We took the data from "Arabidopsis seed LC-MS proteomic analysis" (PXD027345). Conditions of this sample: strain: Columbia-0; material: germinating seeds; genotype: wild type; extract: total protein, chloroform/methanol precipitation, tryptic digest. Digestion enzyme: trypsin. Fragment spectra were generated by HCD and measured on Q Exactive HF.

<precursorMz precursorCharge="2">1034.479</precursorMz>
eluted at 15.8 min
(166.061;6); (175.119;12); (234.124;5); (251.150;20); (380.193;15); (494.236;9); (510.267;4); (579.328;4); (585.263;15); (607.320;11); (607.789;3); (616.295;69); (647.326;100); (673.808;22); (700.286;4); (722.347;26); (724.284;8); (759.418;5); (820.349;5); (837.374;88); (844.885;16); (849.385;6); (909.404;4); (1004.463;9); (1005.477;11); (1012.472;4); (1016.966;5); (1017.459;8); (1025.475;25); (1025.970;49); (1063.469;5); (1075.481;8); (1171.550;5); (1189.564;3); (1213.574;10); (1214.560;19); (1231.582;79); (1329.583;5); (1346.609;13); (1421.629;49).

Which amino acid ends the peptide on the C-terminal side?
The residue is arginine (R).

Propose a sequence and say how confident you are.
- IHENIDDPERSDHFSTR - confident

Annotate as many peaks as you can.
- y1+, 175.119
- b2+, 251.150
- b3+, 380.193
- b4+, 494.236
- y4+, 510.267
- a5+, 579.328
- internal-PERSD, 585.263
- b5+, 607.320
- y10++, 616.295
- y5+, 647.326
- y11++, 673.808
- b6+, 722.347
- b7-NH3+, 820.349
- b7+, 837.374
- y14++, 844.885
- y7+, 849.385
- y15++, 909.404
- p-H2O++, 1025.475
- p-NH3++, 1025.970
- b9+, 1063.469
- y10-H2O+, 1213.574
- y10-NH3+, 1214.560
- y10+, 1231.582
- y11-NH3+, 1329.583
- y11+, 1346.609
- b12+, 1421.629

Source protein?
12S seed storage protein CRD (CRD, Q9ZWA9), residues 281 to 297; it is shared, with other genes numbering 1.